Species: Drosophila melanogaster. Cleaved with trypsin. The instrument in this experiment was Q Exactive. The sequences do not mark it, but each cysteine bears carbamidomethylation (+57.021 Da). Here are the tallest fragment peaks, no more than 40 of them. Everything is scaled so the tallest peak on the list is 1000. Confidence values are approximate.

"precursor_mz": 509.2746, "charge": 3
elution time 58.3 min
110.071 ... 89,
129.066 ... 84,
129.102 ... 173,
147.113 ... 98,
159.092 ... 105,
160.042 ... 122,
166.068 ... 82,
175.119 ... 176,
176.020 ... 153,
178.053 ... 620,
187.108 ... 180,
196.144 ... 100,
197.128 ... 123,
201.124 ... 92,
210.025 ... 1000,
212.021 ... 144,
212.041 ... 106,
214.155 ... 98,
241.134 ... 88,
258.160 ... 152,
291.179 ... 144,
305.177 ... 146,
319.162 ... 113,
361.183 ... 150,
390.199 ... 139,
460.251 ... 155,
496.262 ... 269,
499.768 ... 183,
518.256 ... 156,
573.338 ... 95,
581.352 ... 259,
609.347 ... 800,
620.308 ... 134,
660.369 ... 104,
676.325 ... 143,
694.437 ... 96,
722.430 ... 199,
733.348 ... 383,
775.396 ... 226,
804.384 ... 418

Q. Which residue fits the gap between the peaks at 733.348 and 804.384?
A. Here the gap is 71.036, a match for alanine (A) with its residue mass of 71.037.

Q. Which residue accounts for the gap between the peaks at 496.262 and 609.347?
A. Between the peaks lies a gap of 113.085, matching leucine or isoleucine (L/I), for which the residue mass is 113.084.

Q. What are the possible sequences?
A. QRPNLLAGGTGAAGDK, 99%

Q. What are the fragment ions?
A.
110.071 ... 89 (?),
129.066 ... 84 (?),
129.102 ... 173 (y1-H2O),
147.113 ... 98 (y1),
159.092 ... 105 (?),
160.042 ... 122 (?),
166.068 ... 82 (?),
175.119 ... 176 (?),
176.020 ... 153 (?),
178.053 ... 620 (?),
187.108 ... 180 (?),
196.144 ... 100 (?),
197.128 ... 123 (?),
201.124 ... 92 (?),
210.025 ... 1000 (?),
212.021 ... 144 (?),
212.041 ... 106 (?),
214.155 ... 98 (?),
241.134 ... 88 (?),
258.160 ... 152 (?),
291.179 ... 144 (?),
305.177 ... 146 (b5^2),
319.162 ... 113 (y3),
361.183 ... 150 (?),
390.199 ... 139 (y4),
460.251 ... 155 (?),
496.262 ... 269 (b4),
499.768 ... 183 (?),
518.256 ... 156 (y6),
573.338 ... 95 (?),
581.352 ... 259 (a5),
609.347 ... 800 (b5),
620.308 ... 134 (?),
660.369 ... 104 (?),
676.325 ... 143 (y8),
694.437 ... 96 (a6),
722.430 ... 199 (b6),
733.348 ... 383 (y9),
775.396 ... 226 (?),
804.384 ... 418 (y10)

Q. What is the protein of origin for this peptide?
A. Factor interacting with poly(A) polymerase 1 (Fip1, Q9VN31), residues 176 to 191.

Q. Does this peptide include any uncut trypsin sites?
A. No site was missed.

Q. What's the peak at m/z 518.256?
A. m/z: 518.256 | Ion: y6 | Description: the last 6 residues (GAAGDK), charge 1+

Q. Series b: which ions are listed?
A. b4, b5 and b6.